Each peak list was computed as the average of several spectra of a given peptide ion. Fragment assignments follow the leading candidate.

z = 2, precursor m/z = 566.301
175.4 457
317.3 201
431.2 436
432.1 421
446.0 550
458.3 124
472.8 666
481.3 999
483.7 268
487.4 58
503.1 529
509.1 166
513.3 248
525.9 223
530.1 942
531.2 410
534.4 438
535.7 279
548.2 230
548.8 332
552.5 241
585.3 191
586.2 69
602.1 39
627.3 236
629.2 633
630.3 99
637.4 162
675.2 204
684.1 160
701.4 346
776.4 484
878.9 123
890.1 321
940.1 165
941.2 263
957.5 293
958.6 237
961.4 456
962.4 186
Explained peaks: 317.3 y3 | 431.2 y4 | 530.1 y5 | 629.2 y6 | 776.4 y7 | 890.1 y8 | 446.0 y8 2+ | 961.4 y9 | 481.3 y9 2+ | 503.1 b5 | 602.1 b6 | 701.4 b7 | 957.5 b10 | 513.3 y5-NH3 | 585.3 b6-NH3 | 531.2 y5 isotope | 586.2 b6-NH3 isotope | 630.3 y6 isotope | 962.4 y9 isotope
Potential peptides:
1. AVANM(ox)VVNAAR - 0.99
Elemental formula: C46H82N16O15S; Calculated monoisotopic mass: 1130.5866 Da; Matched intensity: 58%; Bond coverage: 8 of 10; Source protein: Sensor histidine kinase EnvZ (envZ, P0AEJ4); Residues: 340-350; Stretches of unproven order: A1-V2

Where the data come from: This one is from Escherichia coli. The fragmentation method was CID. Fragment tolerance: 0.5 m/z.